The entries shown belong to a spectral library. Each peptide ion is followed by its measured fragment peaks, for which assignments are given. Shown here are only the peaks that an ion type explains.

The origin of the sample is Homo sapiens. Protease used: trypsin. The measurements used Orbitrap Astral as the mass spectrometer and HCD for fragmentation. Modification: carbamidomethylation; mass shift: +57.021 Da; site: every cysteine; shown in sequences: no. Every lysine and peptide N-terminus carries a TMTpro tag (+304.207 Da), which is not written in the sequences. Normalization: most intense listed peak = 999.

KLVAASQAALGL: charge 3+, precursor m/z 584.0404
[475.34,999] <b3²⁺>
[510.86,619] <b4²⁺>
[546.38,649] <b5²⁺>
[580.89,270] <b6-H2O²⁺>
[589.89,545] <b6²⁺>
[644.92,293] <b7-H2O²⁺>
[653.92,576] <b7²⁺>
[680.44,218] <b8-H2O²⁺>
[689.44,891] <b8²⁺>
How sure: 99%

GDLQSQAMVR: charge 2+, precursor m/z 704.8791
[112.09,50] <immonium R-NH3>
[175.12,449] <y1>
[257.16,101] <y2-NH3>
[274.19,92] <y2>
[388.20,84] <y3-NH3>
[476.26,101] <y4>
[477.26,282] <b2>
[590.35,104] <b3>
[604.32,61] <y5>
[691.36,117] <y6>
[695.87,52] <parent-H2O²⁺>
[718.40,236] <b4>
[805.44,84] <b5>
[819.42,113] <y7>
[932.50,999] <y8>
[1004.53,133] <b7>
[1135.57,54] <b8>
How sure: 99%

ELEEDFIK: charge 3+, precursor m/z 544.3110
[120.08,923] <immonium F>
[245.08,169] <int. ED>
[263.10,133] <int. DF>
[434.26,357] <b1>
[451.32,999] <y1>
[547.34,420] <b2>
[564.40,318] <y2>
[676.38,308] <b3>
[805.43,237] <b4>
[920.45,697] <b5>
[1067.54,109] <b6>
How sure: 99%